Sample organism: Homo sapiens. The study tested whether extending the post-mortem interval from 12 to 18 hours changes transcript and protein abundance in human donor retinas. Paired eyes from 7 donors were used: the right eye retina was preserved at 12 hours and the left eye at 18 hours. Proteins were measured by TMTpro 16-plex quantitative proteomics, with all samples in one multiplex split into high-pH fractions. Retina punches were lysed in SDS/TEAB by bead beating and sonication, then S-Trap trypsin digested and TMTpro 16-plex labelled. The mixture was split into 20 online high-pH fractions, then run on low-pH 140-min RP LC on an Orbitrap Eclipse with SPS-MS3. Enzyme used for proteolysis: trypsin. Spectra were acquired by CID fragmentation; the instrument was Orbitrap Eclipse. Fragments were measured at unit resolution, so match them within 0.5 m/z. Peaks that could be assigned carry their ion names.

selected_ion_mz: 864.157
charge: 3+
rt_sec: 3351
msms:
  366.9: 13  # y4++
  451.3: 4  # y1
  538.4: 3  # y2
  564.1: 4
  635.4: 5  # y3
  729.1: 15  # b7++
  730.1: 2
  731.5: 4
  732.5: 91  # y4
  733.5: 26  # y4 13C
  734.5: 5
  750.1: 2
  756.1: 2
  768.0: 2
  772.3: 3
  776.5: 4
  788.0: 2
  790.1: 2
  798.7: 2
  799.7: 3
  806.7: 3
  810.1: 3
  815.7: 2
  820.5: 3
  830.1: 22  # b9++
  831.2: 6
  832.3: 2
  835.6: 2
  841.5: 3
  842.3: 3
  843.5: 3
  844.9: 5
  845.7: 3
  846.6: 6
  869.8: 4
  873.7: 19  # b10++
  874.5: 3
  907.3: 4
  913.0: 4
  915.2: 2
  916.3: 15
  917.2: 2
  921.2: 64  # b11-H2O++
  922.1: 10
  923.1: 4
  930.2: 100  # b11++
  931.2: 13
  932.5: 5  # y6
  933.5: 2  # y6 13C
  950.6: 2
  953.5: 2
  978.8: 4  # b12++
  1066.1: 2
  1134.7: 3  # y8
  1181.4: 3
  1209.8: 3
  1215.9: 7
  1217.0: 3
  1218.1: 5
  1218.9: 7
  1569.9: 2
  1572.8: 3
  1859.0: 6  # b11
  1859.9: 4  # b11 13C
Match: (+304.21)-FK(+304.21)LESQDSDSIPPSK(+304.21), probability 0.99
PTMs: a TMTpro tag on the N-terminus, a TMTpro tag on K2 and a TMTpro tag on K15; Calculated mass: 2589.4472 Da; Explained intensity: 68%; Backbone bonds with an ion: 7 of 14; Protein: Phosducin (PDC, P20941); Organism: Homo sapiens; Measured neutral mass: 2589.449 Da